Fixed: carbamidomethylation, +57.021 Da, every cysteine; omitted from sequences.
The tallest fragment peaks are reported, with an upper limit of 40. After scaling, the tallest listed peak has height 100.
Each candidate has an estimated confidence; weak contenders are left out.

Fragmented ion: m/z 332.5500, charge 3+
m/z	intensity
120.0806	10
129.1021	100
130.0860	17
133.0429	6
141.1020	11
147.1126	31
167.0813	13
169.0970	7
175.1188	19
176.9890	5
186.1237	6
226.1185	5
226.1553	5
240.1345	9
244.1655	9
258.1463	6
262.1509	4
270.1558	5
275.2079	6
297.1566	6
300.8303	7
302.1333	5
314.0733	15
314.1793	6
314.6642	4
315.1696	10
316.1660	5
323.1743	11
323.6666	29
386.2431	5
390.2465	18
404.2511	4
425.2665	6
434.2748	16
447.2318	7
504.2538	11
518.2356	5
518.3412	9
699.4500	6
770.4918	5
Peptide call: KPAGAAKKPK
Estimated confidence: very likely
Not ruled out: PAGAAKKPKK - long shot
Modified residues: none | Monoisotopic mass: 994.6287 Da | Error: -0.6 ppm | Bond coverage: 5 of 9 | Observed mass: 994.628 Da | Order taken from the database: G4-K8
Fragment ions (first sequence):
- 129.10: y1-H2O
- 147.11: y1
- 130.09: y1-NH3
- 434.27: y9²⁺
- 244.17: y2
- 240.13: b6-NH3²⁺
- 169.10: b4-NH3²⁺
- 699.45: y7
- 297.16: int PAGA
- 425.27: b9²⁺
- 226.16: b2
- 770.49: y8
- 226.12: int PAG

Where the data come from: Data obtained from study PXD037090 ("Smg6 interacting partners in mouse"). The analysed material came from Mus musculus. Adult mouse testis lysate in nondenaturing buffer; IP with anti-SMG6, anti-SMG7 or rabbit IgG on Dynabeads Protein G; washed; nanoLC (C18, 30 min gradient) Orbitrap MS with HCD data-dependent acquisition. Experimental condition: material: chromatoid body from testis; genotype: Smg6 germ-cell conditional knockout (Ngn3-Cre); extract: DDX4 immunoprecipitation (chromatoid body isolation). Proteins were subjected to digestion with trypsin. The peptide ions were fragmented by HCD; the mass spectrometer was LTQ Orbitrap Elite.